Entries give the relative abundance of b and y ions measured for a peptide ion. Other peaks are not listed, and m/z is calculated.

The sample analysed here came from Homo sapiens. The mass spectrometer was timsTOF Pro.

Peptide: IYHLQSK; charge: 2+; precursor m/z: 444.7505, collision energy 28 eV
362.203 : 28% <y3>
414.214 : 53% <b3>
475.287 : 100% <y4>
527.298 : 15% <b4>
612.346 : 67% <y5>
775.410 : 55% <y6>

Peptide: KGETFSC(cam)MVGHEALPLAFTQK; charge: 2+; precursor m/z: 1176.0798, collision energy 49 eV
275.171 : 100% <y2>
804.461 : 58% <y7>
941.386 : 93% <b8>
1234.534 : 89% <b11>
1547.698 : 36% <b14>

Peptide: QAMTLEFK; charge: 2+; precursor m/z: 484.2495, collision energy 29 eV
294.181 : 39% <y2>
423.224 : 71% <y3>
536.308 : 94% <y4>
545.275 : 46% <b5>
637.356 : 100% <y5>
768.396 : 72% <y6>
839.433 : 38% <y7>

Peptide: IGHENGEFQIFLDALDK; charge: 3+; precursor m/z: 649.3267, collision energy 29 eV
262.140 : 54% <y2>
304.643 : 100% <b6^2>
369.164 : 88% <b7^2>
375.224 : 98% <y3>
442.698 : 81% <b8^2>
446.261 : 55% <y4>
506.728 : 56% <b9^2>
531.795 : 76% <y9^2>
561.288 : 50% <y5>
674.372 : 67% <y6>
737.321 : 64% <b7>
821.440 : 32% <y7>
884.390 : 52% <b8>
934.524 : 37% <y8>
1012.448 : 30% <b9>
1062.583 : 71% <y9>
1125.532 : 54% <b10>
1638.801 : 31% <y14>